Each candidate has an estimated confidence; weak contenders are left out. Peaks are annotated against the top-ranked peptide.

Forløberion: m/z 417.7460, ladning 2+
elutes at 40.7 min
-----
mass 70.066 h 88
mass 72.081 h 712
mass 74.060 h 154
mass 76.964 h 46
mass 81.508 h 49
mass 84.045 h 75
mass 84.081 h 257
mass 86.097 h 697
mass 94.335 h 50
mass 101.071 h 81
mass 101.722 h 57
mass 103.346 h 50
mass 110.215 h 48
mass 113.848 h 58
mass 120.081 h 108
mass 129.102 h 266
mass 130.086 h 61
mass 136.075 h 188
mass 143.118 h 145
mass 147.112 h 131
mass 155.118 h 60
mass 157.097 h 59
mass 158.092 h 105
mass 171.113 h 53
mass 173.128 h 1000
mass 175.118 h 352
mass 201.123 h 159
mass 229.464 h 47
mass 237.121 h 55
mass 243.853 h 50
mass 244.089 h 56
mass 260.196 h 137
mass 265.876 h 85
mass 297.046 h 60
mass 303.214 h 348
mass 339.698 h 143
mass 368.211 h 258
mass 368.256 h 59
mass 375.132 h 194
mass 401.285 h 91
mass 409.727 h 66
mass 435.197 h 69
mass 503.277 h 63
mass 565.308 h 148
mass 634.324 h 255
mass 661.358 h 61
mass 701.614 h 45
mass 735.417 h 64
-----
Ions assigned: 175.12 is y1 +R, 303.21 is y2 +K, 565.31 is y4 +FD, 339.70 is y5^2+ +L, 735.42 is y6 +G, 368.21 is y6^2+, 157.10 is b2 +VG, 158.09 is y1-17, 661.36 is y5-17, 129.10 is a2, 143.12 is internal-GL-28, 171.11 is internal-GL, 72.08 is imm V, 84.08 is imm K-17, 86.10 is imm L/I, 120.08 is imm F
Sequences that fit:
1) VGLFDKR - 98%
Modified residues: none; Monoisotopic mass: 833.4759 Da; From protein: High affinity arginine ABC transporter (ATP-binding protein) (BATR1942_10290, A0ABM5LYL3); Position in protein: 124-130; Taxon: Bacillus atrophaeus; Order not shown by the fragments: F4-D5

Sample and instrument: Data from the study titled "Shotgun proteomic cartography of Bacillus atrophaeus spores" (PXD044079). Sample from Bacillus atrophaeus ATCC 9372. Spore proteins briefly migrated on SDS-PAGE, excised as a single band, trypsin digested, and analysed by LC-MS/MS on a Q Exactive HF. Experimental condition: strain: ATCC 9372; material: spores; extract: SDS-PAGE single band, trypsin digest. Digestion of the proteins employed trypsin. Instrument of acquisition: Q Exactive HF.